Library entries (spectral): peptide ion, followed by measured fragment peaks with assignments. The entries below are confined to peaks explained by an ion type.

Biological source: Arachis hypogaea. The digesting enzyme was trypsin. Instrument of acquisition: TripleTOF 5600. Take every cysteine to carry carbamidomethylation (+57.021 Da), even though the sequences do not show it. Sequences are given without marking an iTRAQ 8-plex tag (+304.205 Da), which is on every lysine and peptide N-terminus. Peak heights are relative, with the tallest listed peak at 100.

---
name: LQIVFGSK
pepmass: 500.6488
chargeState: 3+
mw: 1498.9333
masses: [305.214, 390.304, 418.293, 451.317, 518.352, 538.351, 546.357, 595.374, 631.452, 659.444, 742.436, 841.500]
heights: [18, 8, 100, 43, 16, 12, 10, 30, 12, 50, 22, 5]
label: ["cleaved tag", "a1", "b1", "y1", "a2", "y2", "b2", "y3", "a3", "b3", "y4", "y5"]
ID confidence: confident, 99%

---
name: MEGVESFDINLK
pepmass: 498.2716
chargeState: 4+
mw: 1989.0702
masses: [102.054, 104.054, 129.102, 157.096, 200.141, 201.123, 207.113, 228.133, 229.117, 235.109, 305.212, 350.136, 408.254, 436.254, 451.317, 479.173, 537.303, 564.400, 565.291, 622.313, 661.409, 678.443, 721.381, 919.457, 937.476, 1199.555]
heights: [10, 5, 17, 7, 7, 20, 33, 6, 9, 15, 24, 21, 11, 73, 100, 7, 7, 19, 28, 100, 12, 25, 26, 7, 4, 7]
label: ["Imm-E", "Imm-M", "GV-CO internal", "GV internal", "IN-CO internal", "VE-CO internal", "SF-CO internal", "IN internal", "VE internal", "SF internal", "cleaved tag", "SFD internal", "a1", "b1", "y1", "ESFD internal", "a2", "y2", "b2", "b3", "y3-NH3", "y3", "b4", "b6-H2O", "b6", "b8"]
ID confidence: confident, 99%